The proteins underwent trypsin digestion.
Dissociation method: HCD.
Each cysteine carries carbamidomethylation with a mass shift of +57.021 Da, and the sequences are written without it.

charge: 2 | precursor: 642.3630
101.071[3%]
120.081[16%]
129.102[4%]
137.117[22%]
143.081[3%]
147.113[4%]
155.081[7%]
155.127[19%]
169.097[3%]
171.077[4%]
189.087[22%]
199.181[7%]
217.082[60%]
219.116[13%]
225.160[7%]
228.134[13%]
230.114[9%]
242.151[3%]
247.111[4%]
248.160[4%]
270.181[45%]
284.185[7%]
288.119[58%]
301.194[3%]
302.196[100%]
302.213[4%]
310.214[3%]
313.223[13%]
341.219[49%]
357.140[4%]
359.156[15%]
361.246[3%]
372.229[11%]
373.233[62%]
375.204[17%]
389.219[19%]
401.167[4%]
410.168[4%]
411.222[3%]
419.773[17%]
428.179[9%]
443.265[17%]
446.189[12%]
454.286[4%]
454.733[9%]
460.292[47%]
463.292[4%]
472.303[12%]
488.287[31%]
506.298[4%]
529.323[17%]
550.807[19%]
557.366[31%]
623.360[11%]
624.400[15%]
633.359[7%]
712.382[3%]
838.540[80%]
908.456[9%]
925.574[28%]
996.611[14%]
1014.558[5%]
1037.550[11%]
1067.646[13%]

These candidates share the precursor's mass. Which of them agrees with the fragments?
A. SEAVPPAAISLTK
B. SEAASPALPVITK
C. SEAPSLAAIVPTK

B fits best. b and y ions with a match: 7 for A, 14 for B and 7 for C.

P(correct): 0.99
Matched peaks: 147.11 (y1) | 248.16 (y2) | 361.25 (y3) | 557.37 (y5) | 838.54 (y8) | 419.77 (y8++) | 925.57 (y9) | 463.29 (y9++) | 996.61 (y10) | 1067.65 (y11) | 217.08 (b2) | 288.12 (b3) | 359.16 (b4) | 446.19 (b5) | 129.10 (y1-H2O) | 454.29 (y9-H2O++) | 428.18 (b5-H2O) | 189.09 (a2) | 633.36 (precursor-H2O++) | 230.11 (internal-AAS) | 310.21 (internal-LPV)